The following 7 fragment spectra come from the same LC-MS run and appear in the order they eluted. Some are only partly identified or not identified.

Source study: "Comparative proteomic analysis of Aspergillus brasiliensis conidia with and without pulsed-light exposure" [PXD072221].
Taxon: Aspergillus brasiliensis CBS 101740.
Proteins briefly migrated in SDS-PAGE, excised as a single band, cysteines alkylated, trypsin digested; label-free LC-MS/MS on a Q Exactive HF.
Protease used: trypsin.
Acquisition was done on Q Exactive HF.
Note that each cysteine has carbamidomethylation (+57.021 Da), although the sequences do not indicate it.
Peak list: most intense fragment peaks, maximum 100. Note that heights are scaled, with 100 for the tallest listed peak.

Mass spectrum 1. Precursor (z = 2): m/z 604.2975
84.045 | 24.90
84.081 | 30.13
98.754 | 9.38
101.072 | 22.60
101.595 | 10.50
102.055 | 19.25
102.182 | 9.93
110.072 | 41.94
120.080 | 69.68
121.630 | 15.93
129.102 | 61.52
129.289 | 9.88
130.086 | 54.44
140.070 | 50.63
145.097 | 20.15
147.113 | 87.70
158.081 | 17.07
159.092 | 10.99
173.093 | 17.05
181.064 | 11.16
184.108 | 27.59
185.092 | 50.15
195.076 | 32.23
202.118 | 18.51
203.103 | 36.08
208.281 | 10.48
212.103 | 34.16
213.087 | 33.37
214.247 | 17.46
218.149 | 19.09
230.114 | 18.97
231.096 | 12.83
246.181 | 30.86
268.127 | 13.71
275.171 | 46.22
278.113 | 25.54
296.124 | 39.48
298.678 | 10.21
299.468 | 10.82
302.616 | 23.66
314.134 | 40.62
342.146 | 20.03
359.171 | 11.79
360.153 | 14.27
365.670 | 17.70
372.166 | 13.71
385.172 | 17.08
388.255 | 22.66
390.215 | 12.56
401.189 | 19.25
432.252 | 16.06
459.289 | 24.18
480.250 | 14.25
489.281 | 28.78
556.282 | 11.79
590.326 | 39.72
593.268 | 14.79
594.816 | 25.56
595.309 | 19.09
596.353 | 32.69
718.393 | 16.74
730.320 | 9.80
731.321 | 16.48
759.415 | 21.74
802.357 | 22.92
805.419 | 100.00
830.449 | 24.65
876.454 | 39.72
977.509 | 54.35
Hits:
1. ETTASQTGWVK: confident, 99%
Explained peaks: 805.42 is y7, 147.11 is y1, 129.10 is y1-H2O, 130.09 is y1-NH3, 977.51 is y9, 314.13 is b3-H2O, 590.33 is y5, 876.45 is y8, 203.10 is a2, 213.09 is b2-H2O, 246.18 is y2, 84.08 is K-NH3 immonium, 489.28 is y4, 84.05 is E-H2O immonium, 101.07 is Q immonium, 102.06 is a1, 385.17 is b4-H2O, 718.39 is y6, 432.25 is y3, 480.25 is y9-H2O++, 231.10 is b2, 159.09 is W immonium

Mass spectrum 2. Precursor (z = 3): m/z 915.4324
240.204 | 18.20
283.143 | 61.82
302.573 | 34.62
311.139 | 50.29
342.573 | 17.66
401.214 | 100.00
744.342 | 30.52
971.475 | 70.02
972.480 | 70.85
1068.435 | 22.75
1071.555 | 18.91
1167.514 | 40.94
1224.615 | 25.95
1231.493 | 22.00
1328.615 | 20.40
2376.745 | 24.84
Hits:
1. FYVTDDDRIVCASEVGAVDIDPER with an M+3 precursor: possible, 60%
Explained peaks: 401.21 is y3, 972.48 is y9 iso1, 971.48 is y9, 283.14 is a2, 311.14 is b2, 744.34 is y6

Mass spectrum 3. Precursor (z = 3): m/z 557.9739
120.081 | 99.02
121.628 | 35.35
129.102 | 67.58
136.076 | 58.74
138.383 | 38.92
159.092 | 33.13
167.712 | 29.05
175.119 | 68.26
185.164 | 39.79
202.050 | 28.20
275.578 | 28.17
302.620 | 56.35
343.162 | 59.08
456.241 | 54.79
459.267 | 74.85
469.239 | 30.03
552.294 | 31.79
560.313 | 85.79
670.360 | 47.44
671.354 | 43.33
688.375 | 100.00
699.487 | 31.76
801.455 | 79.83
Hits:
1. INDIIDSVLQTGVQR with an M+1 precursor: confident, 99%
Explained peaks: 688.38 is y6, 560.31 is y5, 801.46 is y7, 459.27 is y4, 175.12 is y1, 343.16 is b3, 456.24 is b4, 670.36 is y6-H2O, 671.35 is y6-NH3, 552.29 is b5-NH3

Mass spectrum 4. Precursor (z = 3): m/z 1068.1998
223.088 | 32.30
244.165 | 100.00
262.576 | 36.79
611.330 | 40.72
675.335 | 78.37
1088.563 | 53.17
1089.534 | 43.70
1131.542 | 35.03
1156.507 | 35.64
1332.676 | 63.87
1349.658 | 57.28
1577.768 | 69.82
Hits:
1. AILDAIHDGSLNEVEYETYDVFNLHVPK with an M+1 precursor: possible, 60%
Explained peaks: 244.17 is y2, 675.34 is b13++, 1577.77 is b15, 1332.68 is y11, 1349.66 is b13, 1088.56 is b11-H2O

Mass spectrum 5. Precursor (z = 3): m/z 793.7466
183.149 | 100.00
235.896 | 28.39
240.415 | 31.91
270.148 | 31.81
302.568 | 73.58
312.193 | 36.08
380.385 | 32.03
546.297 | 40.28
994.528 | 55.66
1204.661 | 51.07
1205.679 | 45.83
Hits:
1. VASSGSDNTEILPITFTVWVNK with an M+1 precursor: possible, 60%
Explained peaks: 994.53 is y8, 1204.66 is y10, 546.30 is y4, 312.19 is internal PIT

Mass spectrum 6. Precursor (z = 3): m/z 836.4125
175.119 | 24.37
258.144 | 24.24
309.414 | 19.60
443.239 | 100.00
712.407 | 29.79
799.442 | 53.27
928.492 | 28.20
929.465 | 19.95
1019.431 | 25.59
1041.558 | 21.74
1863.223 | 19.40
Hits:
1. GAAGAWMFNGCLQVLESGLVPGNR with an M+3 precursor: likely, 65%
2. GAAGAWMFN(+0.98)GCLQVLESGLVPGNR with an M+2 precursor: unlikely, 20%
A deamidated peptide is hard to tell from a heavier isotope of the unmodified one.
Explained peaks, taking the likeliest candidate: 443.24 is y4, 799.44 is y8, 712.41 is y7, 928.49 is y9, 175.12 is y1, 258.14 is internal SGL, 1041.56 is y10

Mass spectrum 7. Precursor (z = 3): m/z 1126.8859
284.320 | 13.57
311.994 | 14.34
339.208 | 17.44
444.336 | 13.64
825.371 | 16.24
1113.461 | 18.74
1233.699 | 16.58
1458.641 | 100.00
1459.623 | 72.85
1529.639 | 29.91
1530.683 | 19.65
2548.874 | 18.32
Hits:
1. YSIVVAATASEAAPLQYLAPFTGCAMGEWFR with an M+1 precursor: possible, 60%
Explained peaks: 1458.64 is y12, 1529.64 is y13, 1113.46 is y9, 825.37 is y6